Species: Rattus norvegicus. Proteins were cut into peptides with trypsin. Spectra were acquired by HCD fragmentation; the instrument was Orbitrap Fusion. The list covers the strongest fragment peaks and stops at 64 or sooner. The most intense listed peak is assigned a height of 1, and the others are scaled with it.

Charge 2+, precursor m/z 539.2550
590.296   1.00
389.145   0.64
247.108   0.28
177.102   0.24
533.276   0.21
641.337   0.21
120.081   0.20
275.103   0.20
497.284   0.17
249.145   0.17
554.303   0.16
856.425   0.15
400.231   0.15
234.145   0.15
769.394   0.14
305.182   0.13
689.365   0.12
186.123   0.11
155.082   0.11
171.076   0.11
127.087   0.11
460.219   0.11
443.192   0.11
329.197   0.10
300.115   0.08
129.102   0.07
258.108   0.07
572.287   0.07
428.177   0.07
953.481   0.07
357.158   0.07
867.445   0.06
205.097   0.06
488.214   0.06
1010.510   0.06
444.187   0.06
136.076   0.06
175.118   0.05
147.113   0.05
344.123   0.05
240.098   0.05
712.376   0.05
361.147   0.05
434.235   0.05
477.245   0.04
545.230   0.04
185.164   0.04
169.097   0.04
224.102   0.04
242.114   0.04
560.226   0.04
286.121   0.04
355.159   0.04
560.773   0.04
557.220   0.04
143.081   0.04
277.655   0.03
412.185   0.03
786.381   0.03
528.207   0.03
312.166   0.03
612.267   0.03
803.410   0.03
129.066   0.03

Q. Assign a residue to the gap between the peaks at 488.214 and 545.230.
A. Taking the difference yields 57.016, in agreement with glycine (G), residue mass 57.021.

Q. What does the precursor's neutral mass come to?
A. Take the m/z, subtract 1.00728, multiply what remains by 2, and you get 1076.495 Da.

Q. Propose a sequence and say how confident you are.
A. [Gln->pyro-Glu]-QYNVGPMASK 0.99

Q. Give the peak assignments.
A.
127.09 → int(GP-CO)
129.10 → y_1-H2O
136.08 → immonium Y
147.11 → y_1
155.08 → int(GP)
234.15 → y_2
247.11 → a_2
275.10 → b_2
286.12 → int(GPM)
305.18 → y_3
357.16 → int(GPMA)
361.15 → a_3
389.15 → b_3
460.22 → a_4
488.21 → b_4
528.21 → b_5-NH3
533.28 → y_5
545.23 → b_5
572.29 → y_6-H2O
590.30 → y_6
689.37 → y_7
786.38 → y_8-NH3
803.41 → y_8

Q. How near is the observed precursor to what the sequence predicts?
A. With a calculated m/z of 539.2553, the error comes to -0.6 ppm.